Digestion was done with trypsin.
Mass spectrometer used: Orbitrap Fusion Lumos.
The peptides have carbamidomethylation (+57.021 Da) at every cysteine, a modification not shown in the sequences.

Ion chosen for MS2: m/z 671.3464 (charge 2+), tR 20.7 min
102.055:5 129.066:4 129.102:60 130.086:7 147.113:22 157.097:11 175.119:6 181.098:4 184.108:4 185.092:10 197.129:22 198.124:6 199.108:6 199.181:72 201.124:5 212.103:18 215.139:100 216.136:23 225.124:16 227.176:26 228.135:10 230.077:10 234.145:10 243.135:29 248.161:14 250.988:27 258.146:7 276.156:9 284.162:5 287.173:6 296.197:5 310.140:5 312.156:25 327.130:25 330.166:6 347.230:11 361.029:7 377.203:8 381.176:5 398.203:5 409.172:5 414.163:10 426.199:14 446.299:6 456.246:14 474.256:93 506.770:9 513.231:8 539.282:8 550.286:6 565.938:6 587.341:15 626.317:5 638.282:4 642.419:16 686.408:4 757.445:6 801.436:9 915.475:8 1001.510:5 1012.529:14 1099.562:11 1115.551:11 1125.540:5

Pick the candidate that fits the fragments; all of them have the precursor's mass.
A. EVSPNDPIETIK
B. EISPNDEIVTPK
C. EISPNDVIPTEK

Candidate C, EISPNDVIPTEK.

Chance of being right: 0.99
Assignments:
ion	m/z
a2	215.14
y4	474.26
y1-18	129.10
b2	243.14
b3-18	312.16
PND internal	327.13
y1	147.11
PN internal	212.10
b2-18	225.12
y5	587.34
y4-18	456.25
y9	1012.53
PNDV internal	426.20
SP-28 internal	157.10
y10	1099.56
ND internal	230.08
SP internal	185.09
SPND internal	414.16
y9^2+	506.77
y2	276.16
y7	801.44
PNDVI internal	539.28
y3	377.20
y8	915.48
y2-18	258.15
y1-17	130.09
b3	330.17
y10^2+	550.29
PT internal	199.11
IS internal	201.12
a1	102.06
PT-18 internal	181.10
PN-28 internal	184.11
y6	686.41
b6-18	638.28